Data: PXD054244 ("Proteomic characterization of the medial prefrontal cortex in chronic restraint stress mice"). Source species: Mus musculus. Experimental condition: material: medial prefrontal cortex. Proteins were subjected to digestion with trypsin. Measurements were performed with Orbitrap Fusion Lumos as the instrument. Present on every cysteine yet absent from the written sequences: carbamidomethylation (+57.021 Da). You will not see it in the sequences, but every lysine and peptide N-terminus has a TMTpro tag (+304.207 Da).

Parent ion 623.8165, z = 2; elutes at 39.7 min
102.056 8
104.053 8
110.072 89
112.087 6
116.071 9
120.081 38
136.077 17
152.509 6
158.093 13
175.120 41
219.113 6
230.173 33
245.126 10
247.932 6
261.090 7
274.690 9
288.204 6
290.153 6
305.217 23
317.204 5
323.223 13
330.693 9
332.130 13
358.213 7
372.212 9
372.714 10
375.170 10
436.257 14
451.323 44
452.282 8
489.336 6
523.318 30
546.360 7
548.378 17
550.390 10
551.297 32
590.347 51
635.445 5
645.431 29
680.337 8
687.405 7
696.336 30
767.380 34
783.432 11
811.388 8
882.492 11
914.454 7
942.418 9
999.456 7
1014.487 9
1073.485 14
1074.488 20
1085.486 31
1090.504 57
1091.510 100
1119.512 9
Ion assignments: {"y1": 175.120, "y5": 551.297, "y6": 680.337, "y7": 811.388, "b1": 436.257, "b3": 696.336, "b4": 767.380, "b5": 914.454, "y1-NH3": 158.093, "y2-NH3": 245.126, "int AFA": 290.153, "int MEA": 332.130, "immonium E": 102.056, "immonium M": 104.053, "immonium R-NH3": 112.087, "immonium F": 120.081, "whole tag": 305.217}
Ranking:
- MMEAFASR: near certain
Mods: only the fixed ones; Elemental formula: C47[13C]7H88N12[15N]2O15S2; Calculated mass: 1245.6171 Da; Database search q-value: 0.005; Precursor neutral mass: 1245.618 Da